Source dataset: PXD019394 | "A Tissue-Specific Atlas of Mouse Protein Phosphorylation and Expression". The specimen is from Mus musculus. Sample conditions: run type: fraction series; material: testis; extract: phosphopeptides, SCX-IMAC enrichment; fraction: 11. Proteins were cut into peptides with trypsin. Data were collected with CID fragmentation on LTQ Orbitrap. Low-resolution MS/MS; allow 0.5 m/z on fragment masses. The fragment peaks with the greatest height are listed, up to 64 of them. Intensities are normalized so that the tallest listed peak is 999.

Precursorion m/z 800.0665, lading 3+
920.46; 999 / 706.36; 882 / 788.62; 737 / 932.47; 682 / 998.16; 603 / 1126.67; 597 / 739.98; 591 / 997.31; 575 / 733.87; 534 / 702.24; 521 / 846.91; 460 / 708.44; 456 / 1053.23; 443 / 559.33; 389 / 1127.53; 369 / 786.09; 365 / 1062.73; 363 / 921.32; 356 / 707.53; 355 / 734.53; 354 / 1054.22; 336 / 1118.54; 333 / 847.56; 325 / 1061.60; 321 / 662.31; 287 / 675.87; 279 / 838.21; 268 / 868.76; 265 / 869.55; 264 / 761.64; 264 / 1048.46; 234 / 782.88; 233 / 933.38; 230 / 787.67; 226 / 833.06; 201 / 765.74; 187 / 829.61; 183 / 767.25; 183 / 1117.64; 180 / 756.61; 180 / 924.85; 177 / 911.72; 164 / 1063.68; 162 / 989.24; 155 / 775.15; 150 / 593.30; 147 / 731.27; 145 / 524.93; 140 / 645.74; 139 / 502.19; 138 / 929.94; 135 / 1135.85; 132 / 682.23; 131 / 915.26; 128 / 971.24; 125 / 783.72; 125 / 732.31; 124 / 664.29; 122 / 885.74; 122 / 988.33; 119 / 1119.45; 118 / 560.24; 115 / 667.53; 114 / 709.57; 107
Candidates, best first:
  YLQEQNRPYSAQDVFGNLQK, 0.99
Molecular formula: C106H160N30O34 | Calculated mass: 2397.1713 Da | Matched intensity: 43% | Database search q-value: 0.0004 | Source protein: Homologous-pairing protein 2 homolog (Psmc3ip, O35047) | Species: Mus musculus | Neutral mass: 2397.178 Da | Order taken from the database: Q3-Q5, N6-R7, P8-A11, D13-V14, N17-L18
Fragment matches:
- y4, 502.19
- y5, 559.33
- y6, 706.36
- y8, 920.46
- y9, 1048.46
- y9^2+, 524.93
- y13^2+, 733.87
- y18^2+, 1061.60
- y19^2+, 1118.54
- b5, 662.31
- b7, 932.47
- b11^2+, 675.87
- b12^2+, 739.98
- b14^2+, 846.91
- b18^2+, 1062.73
- b19^2+, 1126.67
- y6 iso1, 707.53
- y8 iso1, 921.32
- b7 iso1, 933.38